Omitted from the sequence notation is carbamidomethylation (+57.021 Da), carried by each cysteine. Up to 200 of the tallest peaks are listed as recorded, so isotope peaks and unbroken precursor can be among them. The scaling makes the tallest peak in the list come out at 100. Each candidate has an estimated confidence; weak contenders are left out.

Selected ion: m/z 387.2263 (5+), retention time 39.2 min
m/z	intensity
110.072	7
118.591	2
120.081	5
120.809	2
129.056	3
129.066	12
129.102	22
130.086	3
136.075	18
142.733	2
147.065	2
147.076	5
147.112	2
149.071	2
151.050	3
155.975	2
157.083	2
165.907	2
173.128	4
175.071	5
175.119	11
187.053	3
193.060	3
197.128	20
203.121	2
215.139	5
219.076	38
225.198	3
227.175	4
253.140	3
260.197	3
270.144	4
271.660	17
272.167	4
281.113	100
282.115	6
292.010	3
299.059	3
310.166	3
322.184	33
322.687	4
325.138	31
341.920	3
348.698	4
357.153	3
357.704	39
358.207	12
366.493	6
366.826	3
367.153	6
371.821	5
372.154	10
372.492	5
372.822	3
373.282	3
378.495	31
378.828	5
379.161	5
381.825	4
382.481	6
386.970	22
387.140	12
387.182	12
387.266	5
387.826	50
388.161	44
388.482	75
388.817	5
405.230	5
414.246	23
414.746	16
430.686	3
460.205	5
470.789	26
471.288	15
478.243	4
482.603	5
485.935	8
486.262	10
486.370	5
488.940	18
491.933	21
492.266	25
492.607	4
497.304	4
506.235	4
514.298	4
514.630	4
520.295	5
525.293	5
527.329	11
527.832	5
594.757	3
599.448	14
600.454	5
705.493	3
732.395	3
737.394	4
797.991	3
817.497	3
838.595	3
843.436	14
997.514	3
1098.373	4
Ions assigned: y1 175.119, y2 272.167, y5^2 271.660, y6^2 322.184, y7^2 357.704, y8^2 414.246, y9^2 470.789, y10^2 527.329, y14^2 732.395, y5-NH3 525.293, y7-H2O^2 348.698, a2 215.139, immonium H 110.072, y6^2 M+1 322.687, y7^2 M+1 358.207, y8^2 M+1 414.746, y9^2 M+1 471.288, y10^2 M+1 527.832
ID: EILLSADHIIIATGGRPR (secure)
PTMs: none | Molecular formula: C85H146N26O25 | Precursor mass error: -0.1 ppm | Intensity explained: 22% | Protein match: Thioredoxin reductase 2, mitochondrial (TXNRD2, Q9NNW7) | Species: Homo sapiens | Precursor neutral mass: 1931.095 Da

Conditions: Sample species: Homo sapiens. The peptides result from digestion with trypsin. Dissociation method: HCD.